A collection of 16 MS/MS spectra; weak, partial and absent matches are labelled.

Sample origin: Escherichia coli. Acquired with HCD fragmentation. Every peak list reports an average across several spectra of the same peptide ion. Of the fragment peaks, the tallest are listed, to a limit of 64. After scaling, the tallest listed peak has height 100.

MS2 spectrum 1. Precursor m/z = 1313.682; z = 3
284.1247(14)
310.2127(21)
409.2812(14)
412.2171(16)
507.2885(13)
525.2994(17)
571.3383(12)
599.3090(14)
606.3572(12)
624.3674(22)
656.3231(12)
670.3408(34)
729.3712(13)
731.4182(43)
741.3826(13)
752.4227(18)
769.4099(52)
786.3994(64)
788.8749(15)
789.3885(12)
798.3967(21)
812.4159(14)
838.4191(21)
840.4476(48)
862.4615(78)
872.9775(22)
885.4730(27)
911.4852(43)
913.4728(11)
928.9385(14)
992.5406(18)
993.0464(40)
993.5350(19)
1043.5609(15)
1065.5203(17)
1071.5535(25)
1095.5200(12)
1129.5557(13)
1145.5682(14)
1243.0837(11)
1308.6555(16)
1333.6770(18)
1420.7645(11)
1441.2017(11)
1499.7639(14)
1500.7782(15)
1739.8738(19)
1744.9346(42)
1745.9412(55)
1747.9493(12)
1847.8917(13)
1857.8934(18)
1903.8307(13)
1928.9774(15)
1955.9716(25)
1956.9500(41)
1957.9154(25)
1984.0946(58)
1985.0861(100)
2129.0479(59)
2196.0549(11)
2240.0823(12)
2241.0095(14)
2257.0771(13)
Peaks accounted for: y5 571.34, y8 +GEK 885.47, y10 +GT 1043.56, y13 +TLY 1420.76, y17 1744.93, y17(2+) 872.98, y20 +PAA 1984.09, y20(2+) 992.54, b6 731.42, b7 +M 862.46, b10 +PGE 1145.57, b11 +Y 1308.66, b16(2+) 928.94, b17 +V 1955.97, b14-18(2+) 788.87, b14-17(2+) 789.39, b15-18(2+) 838.42, PGE internal 284.12, GEKP internal 412.22, y20(2+) 13C 993.05, y20(2+) 13C2 993.54, y17 13C 1745.94, b17 13C 1956.95, y20 13C 1985.09
Best hit: RQYIAVMPGEYQGTVYVPAAPGGITLYGTGEKPIDVK, fairly high, 90%
Modifications: none

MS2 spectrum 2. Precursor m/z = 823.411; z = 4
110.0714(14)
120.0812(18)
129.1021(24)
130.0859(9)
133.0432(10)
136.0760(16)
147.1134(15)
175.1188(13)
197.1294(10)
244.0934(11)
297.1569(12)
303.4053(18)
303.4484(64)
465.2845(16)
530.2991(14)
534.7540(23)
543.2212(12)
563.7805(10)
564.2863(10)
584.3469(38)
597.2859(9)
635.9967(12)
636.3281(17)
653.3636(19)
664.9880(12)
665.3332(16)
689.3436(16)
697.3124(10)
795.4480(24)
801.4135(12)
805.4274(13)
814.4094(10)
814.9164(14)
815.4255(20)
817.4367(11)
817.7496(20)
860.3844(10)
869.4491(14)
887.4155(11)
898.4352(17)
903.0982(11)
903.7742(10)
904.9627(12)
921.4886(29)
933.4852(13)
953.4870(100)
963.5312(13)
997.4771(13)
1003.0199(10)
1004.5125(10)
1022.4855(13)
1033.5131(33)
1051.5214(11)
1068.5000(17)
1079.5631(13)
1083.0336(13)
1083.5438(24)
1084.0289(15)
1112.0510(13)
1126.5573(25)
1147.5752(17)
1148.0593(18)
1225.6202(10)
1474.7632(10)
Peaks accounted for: y1 +K 147.11, y10(2+) 597.29, y14(2+) 805.43, y16(2+) +GA 869.45, y17(2+) +A 904.96, y18(2+) +P 953.49, y18(3+) 636.00, y19(2+) +C(cam) 1033.51, y19(3+) 689.34, y20(2+) +V 1083.03, y21(2+) +E 1147.58, y25(3+) 903.10, b6 584.35, b9 +PGC(cam) 898.44, b11 +VE 1126.56, b11(2+) 563.78, b12 +V 1225.62, y1-18 129.10, y1-17 130.09, y18-64(2+) 921.49, PAGA internal 297.16, PGC(cam)VE internal 543.22, imm F 120.08, imm C(cam) 133.04, b11(2+) 13C 564.29, y18(3+) 13C 636.33, y20(2+) 13C 1083.54, y20(2+) 13C2 1084.03, y21(2+) 13C 1148.06
Best hit: LDKGGLPGC(cam)VEVC(cam)PAGAVIFGTREELM(ox)AEAK, fairly high, 90%
Modifications: carbamidomethylation on C9, carbamidomethylation on C13 and oxidation on M27

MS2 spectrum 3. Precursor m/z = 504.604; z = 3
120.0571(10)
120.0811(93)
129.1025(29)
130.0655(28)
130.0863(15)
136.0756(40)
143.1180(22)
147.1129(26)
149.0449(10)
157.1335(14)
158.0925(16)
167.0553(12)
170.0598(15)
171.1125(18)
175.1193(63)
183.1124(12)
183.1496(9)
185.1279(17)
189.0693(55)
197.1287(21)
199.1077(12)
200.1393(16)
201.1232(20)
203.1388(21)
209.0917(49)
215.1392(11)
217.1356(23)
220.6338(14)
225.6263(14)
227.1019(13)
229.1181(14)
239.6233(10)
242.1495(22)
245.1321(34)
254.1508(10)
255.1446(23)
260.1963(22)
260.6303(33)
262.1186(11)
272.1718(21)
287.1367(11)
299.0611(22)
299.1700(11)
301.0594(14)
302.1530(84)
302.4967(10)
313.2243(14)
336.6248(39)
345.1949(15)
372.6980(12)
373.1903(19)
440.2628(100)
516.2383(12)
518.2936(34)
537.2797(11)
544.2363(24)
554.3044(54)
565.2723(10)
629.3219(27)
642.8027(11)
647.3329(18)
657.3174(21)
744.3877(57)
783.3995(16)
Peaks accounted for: y1 +R 175.12, y2 +P 272.17, y4 +PA 440.26, y4(2+) 220.63, y5 +N 554.30, b2 +LG 171.11, b3 +Q 299.17, y1-17 158.09, y2-17 255.14, y5-17 537.28, a2 143.12, imm F 120.08
Best hit: LGQFNLDGINPAPR, fairly high, 90%
Modifications: none

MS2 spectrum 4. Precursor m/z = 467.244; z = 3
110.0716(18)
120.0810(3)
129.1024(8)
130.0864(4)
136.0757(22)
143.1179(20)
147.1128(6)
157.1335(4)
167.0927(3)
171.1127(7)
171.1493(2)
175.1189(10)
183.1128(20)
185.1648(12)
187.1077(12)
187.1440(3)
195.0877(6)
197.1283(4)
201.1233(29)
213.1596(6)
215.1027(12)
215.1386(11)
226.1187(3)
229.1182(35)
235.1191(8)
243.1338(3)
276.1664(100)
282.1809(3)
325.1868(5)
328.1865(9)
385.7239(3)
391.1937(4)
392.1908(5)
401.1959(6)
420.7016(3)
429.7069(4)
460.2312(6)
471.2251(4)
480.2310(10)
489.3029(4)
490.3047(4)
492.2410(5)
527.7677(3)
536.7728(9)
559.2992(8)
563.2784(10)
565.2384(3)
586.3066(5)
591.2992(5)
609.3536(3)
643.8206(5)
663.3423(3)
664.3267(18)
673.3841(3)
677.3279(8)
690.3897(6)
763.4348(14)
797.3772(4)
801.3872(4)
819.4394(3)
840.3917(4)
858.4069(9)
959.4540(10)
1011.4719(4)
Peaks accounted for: y1 +R 175.12, y2 +T 276.17, y3 +N(deam) 391.19, y4 +T 492.24, y5 +A 563.28, y6 +T 664.33, y7 +H 801.39, y7(2+) 401.20, y8 +G 858.41, y8(2+) 429.71, y9 +T 959.45, y9(2+) 480.23, y10(2+) +L 536.77, y11(2+) +V 586.31, y12(2+) +D 643.82, b2 +LD 229.12, b3 +V 328.19, y7-18(2+) 392.19, y8-18 840.39, y8-18(2+) 420.70, y9-18(2+) 471.23, y10-18(2+) 527.77, b8-18 819.44, a2 201.12, GH-28 internal 167.09, VL-28 internal 185.16, DV-28 internal 187.11, LT-28 internal 187.14, GH internal 195.09, LT-18 internal 197.13, VL internal 213.16, DV internal 215.10, LT internal 215.14, imm H 110.07
Best hit: LDVLTGHTATN(deam)TR, high, 99%
Modifications: deamidation on N11

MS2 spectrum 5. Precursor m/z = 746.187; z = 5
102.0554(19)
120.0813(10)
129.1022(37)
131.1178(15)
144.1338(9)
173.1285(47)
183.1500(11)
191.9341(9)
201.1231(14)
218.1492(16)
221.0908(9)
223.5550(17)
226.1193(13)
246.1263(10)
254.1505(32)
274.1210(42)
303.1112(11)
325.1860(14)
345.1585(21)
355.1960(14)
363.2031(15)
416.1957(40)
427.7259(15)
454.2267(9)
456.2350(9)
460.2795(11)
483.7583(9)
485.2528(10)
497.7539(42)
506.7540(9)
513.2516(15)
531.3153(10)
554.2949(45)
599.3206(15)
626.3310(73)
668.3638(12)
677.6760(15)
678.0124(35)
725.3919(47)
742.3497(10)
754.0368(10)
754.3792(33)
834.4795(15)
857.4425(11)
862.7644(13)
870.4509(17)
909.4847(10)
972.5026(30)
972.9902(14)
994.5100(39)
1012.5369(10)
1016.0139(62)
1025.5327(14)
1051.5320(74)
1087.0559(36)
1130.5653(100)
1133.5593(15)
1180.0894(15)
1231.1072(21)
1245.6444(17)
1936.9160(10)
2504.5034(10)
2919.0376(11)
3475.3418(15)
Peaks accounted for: y2 +AK 218.15, y4 +LE 460.28, y5 +A 531.32, y6 +H 668.36, y8 +AM 870.45, y11 +IFD 1245.64, y18(2+) 972.50, y19(2+) +S 1016.01, y19(3+) 677.68, y20(2+) +A 1051.53, y21(2+) +A 1087.06, y22(2+) +S 1130.57, y22(3+) 754.04, y23(2+) +V 1180.09, b2 +LC(cam) 274.12, b3 +A 345.16, b4 +A 416.20, b5 +P 513.25, b6 +L 626.33, b7 +V 725.39, b10 +EGT 1012.54, y1-18 129.10, y2-17 201.12, b10-18 994.51, a2 246.13, a5 485.25, C(cam)AA internal 303.11, imm E 102.06, imm F 120.08, y19(3+) 13C 678.01, y18(2+) 13C 972.99
Best hit: LC(cam)AAPLVEGTLAATVSAASGADIDKVIFDAMHALEAK, high, 99%
Modifications: carbamidomethylation on C2

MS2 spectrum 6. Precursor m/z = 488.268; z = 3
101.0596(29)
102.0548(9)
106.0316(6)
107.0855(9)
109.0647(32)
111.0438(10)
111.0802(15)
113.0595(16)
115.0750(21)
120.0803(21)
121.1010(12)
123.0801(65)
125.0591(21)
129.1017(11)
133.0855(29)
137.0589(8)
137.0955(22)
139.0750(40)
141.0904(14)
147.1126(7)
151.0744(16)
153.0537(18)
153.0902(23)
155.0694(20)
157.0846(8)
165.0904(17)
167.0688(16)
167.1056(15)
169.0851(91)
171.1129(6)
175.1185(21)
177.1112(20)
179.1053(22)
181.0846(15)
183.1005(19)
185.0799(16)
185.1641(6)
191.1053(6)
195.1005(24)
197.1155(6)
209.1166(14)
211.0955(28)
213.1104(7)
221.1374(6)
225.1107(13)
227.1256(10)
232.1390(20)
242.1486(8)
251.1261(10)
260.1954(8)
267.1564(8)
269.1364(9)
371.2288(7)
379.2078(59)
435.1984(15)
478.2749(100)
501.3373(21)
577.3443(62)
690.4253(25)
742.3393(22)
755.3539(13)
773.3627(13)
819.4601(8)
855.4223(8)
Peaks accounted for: y1 +R 175.12, y2 +G 232.14, y3 +F 379.21, y4 +V 478.27, y5 +V 577.34, y6 +L 690.43, y7 +E 819.46, b2 +LG 171.11, b8 773.36, b8-18 755.35, imm E 102.05, imm F 120.08
Best hit: LGSN(deam)SLAELVVFGR, high, 99%
Modifications: deamidation on N4

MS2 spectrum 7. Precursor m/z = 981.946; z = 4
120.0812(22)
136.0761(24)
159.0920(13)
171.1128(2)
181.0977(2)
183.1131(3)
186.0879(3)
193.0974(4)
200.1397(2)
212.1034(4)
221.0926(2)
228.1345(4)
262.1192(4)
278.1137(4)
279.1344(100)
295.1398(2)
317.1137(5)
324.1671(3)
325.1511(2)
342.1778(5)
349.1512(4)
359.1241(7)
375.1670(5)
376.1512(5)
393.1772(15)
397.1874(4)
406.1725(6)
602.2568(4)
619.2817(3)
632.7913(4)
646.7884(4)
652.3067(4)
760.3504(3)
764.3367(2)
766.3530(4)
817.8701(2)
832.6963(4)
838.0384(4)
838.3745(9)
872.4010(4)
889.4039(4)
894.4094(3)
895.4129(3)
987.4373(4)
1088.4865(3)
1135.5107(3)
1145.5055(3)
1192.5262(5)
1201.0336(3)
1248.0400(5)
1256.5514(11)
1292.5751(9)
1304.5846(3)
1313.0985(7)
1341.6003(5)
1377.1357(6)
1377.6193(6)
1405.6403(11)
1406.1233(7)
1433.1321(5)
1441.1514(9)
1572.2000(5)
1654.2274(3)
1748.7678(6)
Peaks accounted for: y2 +PY 279.13, y3 +N 393.18, b2 +LG 171.11, b7 872.40, b8 +D 987.44, b9 +T 1088.49, b10 +G 1145.51, b11 +F 1292.58, b11(2+) 646.79, b12 +I 1405.64, b14(2+) +DN 817.87, b15 +N 1748.77, b20(2+) 1135.51, b21(2+) +N 1192.53, b22(2+) +Q 1256.55, b22(3+) 838.04, b23(2+) +L 1313.10, b24(2+) +G 1341.60, b25(2+) +A 1377.14, b27(2+) +GA 1441.15, y3-18 375.17, y3-17 376.15, y6-17 766.35, b16-18(2+) 894.41, b22-17(2+) 1248.04, b23-17(2+) 1304.58, GAG internal 186.09, GY-28 internal 193.10, QV-28 internal 200.14, NP internal 212.10, GY internal 221.09, QV internal 228.13, FGG internal 262.12, GGY internal 278.11, QVN internal 342.18, GYQ internal 349.15, GGYQ internal 406.17, imm F 120.08, imm Y 136.08, imm W 159.09, b22(3+) 13C 838.37, b25(2+) 13C 1377.62
Best hit: LGWSQYHDTGFIDNNGPTHENQLGAGAFGGYQVNPY, high, 99%
Modifications: none

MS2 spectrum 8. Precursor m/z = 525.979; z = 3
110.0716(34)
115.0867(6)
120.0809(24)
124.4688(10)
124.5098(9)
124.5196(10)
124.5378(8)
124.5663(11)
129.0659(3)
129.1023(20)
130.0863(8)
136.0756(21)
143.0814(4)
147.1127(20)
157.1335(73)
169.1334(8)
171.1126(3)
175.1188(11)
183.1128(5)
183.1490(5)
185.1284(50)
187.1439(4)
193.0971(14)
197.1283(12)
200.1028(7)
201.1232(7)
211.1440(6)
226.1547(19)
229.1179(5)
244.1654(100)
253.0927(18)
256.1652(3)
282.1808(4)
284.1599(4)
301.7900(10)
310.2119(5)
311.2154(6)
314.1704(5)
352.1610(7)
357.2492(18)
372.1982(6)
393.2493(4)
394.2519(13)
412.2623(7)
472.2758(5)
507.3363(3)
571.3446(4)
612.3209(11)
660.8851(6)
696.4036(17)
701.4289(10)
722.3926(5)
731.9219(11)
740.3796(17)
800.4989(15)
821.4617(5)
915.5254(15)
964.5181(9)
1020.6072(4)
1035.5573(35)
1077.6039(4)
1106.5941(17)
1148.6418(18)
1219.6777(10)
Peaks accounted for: y1 +K 147.11, y2 +P 244.17, y3 +L 357.25, y4 +D 472.28, y5 +V 571.34, y10 1020.61, y13(2+) +SGR 660.89, y14(2+) +A 696.40, y15(2+) +A 731.92, b2 +LA 185.13, b3 +A 256.17, b13 1219.68, y1-18 129.10, y1-17 130.09, y2-18 226.15, a2 157.13, VVD internal 314.17, ASGR internal 372.20
Best hit: LAASGRPGPVVVDLPK, high, 99%
Modifications: none

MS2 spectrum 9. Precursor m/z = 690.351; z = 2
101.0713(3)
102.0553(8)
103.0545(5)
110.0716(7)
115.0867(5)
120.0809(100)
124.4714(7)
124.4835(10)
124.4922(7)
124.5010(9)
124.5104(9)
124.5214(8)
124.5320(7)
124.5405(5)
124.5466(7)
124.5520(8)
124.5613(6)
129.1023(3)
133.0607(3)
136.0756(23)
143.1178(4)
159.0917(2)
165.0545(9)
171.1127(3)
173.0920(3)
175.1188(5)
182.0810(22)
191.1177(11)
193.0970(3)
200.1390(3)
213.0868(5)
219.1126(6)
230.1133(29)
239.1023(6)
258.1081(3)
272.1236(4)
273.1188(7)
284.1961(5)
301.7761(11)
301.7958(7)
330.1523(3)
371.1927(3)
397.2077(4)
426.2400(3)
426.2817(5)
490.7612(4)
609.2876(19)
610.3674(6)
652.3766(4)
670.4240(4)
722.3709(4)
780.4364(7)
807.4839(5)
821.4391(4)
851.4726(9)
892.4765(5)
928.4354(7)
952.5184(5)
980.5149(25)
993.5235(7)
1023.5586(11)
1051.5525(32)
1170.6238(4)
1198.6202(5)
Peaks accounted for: y1 +Y 182.08, b2 +LG 171.11, b4 +VR 426.28, b6 +PE 652.38, b7 +Q 780.44, b8 +A 851.47, b8(2+) 426.24, b9 +E 980.51, b9(2+) 490.76, b10 +A 1051.55, b11 +F 1198.62, a2 143.12, a9 952.52, a10 1023.56, a11 1170.62, AF-28 internal 191.12, AF internal 219.11, EQ-28 internal 230.11, EQ internal 258.11, AEA internal 272.12, imm Q 101.07, imm E 102.06, imm F 120.08, imm Y 136.08
Best hit: LGVRPEQAEAFY, high, 99%
Modifications: none

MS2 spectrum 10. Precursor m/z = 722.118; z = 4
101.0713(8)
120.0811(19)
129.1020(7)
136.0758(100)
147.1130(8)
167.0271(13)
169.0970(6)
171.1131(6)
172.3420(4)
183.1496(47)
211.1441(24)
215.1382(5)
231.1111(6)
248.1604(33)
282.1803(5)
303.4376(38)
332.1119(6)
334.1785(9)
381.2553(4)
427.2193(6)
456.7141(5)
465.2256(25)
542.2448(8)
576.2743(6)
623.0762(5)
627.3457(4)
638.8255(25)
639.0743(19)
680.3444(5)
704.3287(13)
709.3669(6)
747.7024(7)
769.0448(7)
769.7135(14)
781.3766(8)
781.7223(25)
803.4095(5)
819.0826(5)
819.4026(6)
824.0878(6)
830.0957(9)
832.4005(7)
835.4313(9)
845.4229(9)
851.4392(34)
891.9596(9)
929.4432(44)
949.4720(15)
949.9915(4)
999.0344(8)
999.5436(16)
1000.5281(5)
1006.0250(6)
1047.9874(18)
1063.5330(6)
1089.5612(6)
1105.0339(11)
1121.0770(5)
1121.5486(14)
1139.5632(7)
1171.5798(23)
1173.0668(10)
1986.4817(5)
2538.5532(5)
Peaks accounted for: y1 +K 147.11, y2 +T 248.16, y14(2+) 835.43, y15(2+) +I 891.96, y16(2+) +D 949.47, y18(2+) +DL 1063.53, y18(3+) 709.37, y19(2+) +D 1121.08, y19(3+) 747.70, y20(2+) +T 1171.58, y20(3+) 781.38, y21(3+) +I 819.08, y22(3+) +P 851.44, y22(4+) 638.83, b2 +LG 171.11, b3 +Y 334.18, b18(2+) 1006.03, y1-18 129.10, b6-18 627.35, b20-18(2+) 1139.56, TDD internal 332.11, PITD internal 427.22, PITDD internal 542.24, imm Y 136.08, y22(4+) 13C 639.07
Best hit: LGYPITDDLDIYTRLGGM(ox)VWRADTK, high, 98%
Modifications: oxidation on M18

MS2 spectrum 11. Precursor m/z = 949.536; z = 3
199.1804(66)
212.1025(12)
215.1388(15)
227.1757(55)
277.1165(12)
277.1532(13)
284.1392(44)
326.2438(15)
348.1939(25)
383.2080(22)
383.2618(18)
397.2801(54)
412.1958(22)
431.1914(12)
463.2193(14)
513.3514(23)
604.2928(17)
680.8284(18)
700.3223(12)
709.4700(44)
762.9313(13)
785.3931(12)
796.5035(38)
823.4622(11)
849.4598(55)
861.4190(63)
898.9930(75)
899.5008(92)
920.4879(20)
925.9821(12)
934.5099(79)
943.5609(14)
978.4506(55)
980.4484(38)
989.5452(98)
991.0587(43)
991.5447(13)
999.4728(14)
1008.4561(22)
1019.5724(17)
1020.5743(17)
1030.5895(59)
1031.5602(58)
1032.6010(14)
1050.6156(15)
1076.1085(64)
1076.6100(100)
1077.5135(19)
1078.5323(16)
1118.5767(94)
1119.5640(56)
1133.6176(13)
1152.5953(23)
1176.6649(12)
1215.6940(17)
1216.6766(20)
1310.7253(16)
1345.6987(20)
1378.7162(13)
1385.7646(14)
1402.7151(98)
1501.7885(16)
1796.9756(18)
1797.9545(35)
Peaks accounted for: y4 513.35, y6 +PV 709.47, y7 +S 796.50, y8 +F 943.56, y9 +S 1030.59, y11 +NA 1215.69, y16 1796.98, y16(2+) 898.99, y17(2+) +A 934.51, y18(2+) +L 991.06, y20(2+) +GL 1076.11, y25(2+) 1310.73, b2 +LL 227.18, b11 1050.62, b9-17 849.46, b11-18 1032.60, b15-17 1501.79, a2 199.18, LGLL internal 397.28, PWQ internal 412.20, y16(2+) 13C 899.50, y18(2+) 13C 991.54, y20(2+) 13C 1076.61, y16 13C 1797.95
Best hit: LLGPN(deam)SLGLLAPWQGLNASFSPVPIKR, fairly high, 90%
Modifications: deamidation on N5

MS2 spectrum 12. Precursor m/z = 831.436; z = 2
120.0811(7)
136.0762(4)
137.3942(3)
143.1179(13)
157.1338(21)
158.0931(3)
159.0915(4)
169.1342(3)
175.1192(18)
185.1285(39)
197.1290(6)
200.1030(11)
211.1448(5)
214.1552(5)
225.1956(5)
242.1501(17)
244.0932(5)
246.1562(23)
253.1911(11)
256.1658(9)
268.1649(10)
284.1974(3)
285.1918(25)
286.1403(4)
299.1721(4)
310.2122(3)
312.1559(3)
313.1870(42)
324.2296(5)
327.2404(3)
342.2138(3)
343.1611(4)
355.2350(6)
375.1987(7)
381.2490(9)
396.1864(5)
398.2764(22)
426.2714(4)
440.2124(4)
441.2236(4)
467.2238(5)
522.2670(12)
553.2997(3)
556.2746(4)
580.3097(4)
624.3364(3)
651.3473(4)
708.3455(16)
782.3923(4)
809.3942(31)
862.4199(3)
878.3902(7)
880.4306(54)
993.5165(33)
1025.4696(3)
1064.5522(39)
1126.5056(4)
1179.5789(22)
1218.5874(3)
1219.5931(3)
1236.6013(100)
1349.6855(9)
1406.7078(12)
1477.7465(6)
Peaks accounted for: y1 +R 175.12, y2 +A 246.16, y3 +E 375.20, y4 +F 522.27, y5 +W 708.35, y6 +T 809.39, y7 +A 880.43, y8 +L 993.52, y9 +A 1064.55, y10 +D 1179.58, y11 +G 1236.60, y12 +I 1349.69, y13 +G 1406.71, y14 +A 1477.75, b2 +LA 185.13, b3 +A 256.17, b4 +G 313.19, b5 +I 426.27, y1-17 158.09, y7-18 862.42, y11-18 1218.59, b7-18 580.31, b8-18 651.35, a2 157.13, a4 285.19, a5 398.28, AAG internal 200.10, AGI internal 242.15, GDA internal 244.09, IGD internal 286.14, AGIG internal 299.17, GIGD internal 343.16, imm F 120.08, imm W 159.09, y11-18 13C 1219.59
Best hit: LAAGIGDALATWFEAR, high, 99%
Modifications: none

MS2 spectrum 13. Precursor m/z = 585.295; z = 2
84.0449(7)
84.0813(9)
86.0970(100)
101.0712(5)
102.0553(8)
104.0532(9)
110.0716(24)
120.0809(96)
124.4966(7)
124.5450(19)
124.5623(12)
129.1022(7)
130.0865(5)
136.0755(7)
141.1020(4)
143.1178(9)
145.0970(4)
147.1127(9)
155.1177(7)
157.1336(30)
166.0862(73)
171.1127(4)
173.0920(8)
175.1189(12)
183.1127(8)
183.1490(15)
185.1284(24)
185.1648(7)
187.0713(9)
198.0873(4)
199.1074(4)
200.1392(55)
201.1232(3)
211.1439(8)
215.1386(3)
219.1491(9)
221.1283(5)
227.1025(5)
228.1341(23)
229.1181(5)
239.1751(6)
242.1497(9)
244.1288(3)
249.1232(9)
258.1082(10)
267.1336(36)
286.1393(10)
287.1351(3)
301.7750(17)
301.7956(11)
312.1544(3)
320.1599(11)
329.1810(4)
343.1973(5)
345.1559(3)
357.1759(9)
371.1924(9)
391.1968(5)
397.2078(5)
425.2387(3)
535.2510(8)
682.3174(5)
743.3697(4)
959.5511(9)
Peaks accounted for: y1 +F 166.09, y2 +T 267.13, b2 +LA 185.13, b3 +G 242.15, b4 +E 371.19, y2-18 249.12, y3-18 320.16, y4-18 391.20, y6-18 535.25, y7-18 682.32, b8-18 743.37, a2 157.13, a4 343.20, AT-28 internal 145.10, AT internal 173.09, GE internal 187.07, EV-28 internal 201.12, EV internal 229.12, AAT internal 244.13, AGE internal 258.11, GEV internal 286.14, GSAA internal 287.14, AGEV internal 357.18, imm E-18 84.04, imm L/I 86.10, imm E 102.06, imm F 120.08
Best hit: LAGEVFGSAATF, fairly high, 90%
Modifications: none

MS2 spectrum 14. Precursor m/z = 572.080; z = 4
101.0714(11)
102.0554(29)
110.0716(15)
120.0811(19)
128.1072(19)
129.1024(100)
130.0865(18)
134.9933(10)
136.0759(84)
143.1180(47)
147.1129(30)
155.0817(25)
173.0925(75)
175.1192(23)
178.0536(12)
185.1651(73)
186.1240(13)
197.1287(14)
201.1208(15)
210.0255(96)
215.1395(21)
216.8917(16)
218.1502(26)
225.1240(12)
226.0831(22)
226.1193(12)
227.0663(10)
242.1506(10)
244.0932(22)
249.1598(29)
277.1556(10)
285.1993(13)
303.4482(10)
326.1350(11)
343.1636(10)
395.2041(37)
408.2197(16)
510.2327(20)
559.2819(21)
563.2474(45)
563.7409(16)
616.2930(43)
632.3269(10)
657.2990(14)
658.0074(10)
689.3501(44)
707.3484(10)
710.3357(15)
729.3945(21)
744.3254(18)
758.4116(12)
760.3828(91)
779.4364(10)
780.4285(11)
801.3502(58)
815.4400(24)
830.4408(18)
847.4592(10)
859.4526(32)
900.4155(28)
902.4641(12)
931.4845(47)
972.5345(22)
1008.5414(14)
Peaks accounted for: y1 +K 147.11, y6 632.33, y7 +G 689.35, y8 +A 760.38, y9 +V 859.45, y10 +L 972.53, y1-18 129.10, y1-17 130.09, b2-18 225.12, a2 215.14, imm E 102.06, imm F 120.08
Best hit: LEAGLFSRIRAVLVAGGVEAEK, fairly high, 90%
Modifications: none

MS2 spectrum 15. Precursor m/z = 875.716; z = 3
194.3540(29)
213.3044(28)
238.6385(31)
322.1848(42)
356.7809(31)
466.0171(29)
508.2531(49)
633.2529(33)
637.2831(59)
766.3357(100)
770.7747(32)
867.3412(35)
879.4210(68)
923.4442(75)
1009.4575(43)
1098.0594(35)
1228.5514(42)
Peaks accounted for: y2 +FR 322.18, y4 +GE 508.25, y5 +E 637.28, y6 +E 766.34, y7 +I 879.42, y10 +GYE 1228.55
Best hit: KLHVC(cam)GN(deam)NPTC(cam)DGYEIEEGEFR, low, 50% / KLHVC(cam)GNN(deam)PTC(cam)DGYEIEEGEFR, low, 40%
Positional isomers that this scan does not fully resolve.

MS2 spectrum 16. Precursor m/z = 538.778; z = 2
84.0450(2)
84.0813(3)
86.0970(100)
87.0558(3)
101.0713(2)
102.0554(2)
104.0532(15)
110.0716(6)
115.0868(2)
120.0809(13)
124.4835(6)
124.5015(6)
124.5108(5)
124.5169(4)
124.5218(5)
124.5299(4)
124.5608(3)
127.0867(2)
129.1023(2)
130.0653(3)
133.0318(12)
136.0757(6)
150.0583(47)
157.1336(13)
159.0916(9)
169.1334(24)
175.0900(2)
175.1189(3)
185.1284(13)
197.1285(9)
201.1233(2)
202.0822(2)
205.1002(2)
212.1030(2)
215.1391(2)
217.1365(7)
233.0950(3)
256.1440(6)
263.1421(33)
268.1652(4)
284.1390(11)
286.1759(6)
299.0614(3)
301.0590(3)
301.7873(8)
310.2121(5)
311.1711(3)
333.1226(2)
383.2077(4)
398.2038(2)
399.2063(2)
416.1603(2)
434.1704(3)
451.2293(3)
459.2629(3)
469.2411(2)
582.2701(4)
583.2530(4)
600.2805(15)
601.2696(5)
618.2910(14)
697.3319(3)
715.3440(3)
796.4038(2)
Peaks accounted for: y1 +M 150.06, y2 +L 263.14, y4 +PV 459.26, b2 +LA 185.13, b3 +T 286.18, b6 +MSN 618.29, b7 +P 715.34, b3-18 268.17, b4-18 399.21, b6-18 600.28, b6-17 601.27, b7-18 697.33, b8-18 796.40, a2 157.13, PV-28 internal 169.13, PV internal 197.13, SN internal 202.08, TM-28 internal 205.10, NP internal 212.10, TM internal 233.10, PVL internal 310.21, NPV internal 311.17, MSN internal 333.12, SNPV internal 398.20, TMSN internal 434.17, imm L/I 86.10, imm N 87.06, imm M 104.05
Best hit: LATMSNPVLM, high, 99%
Modifications: none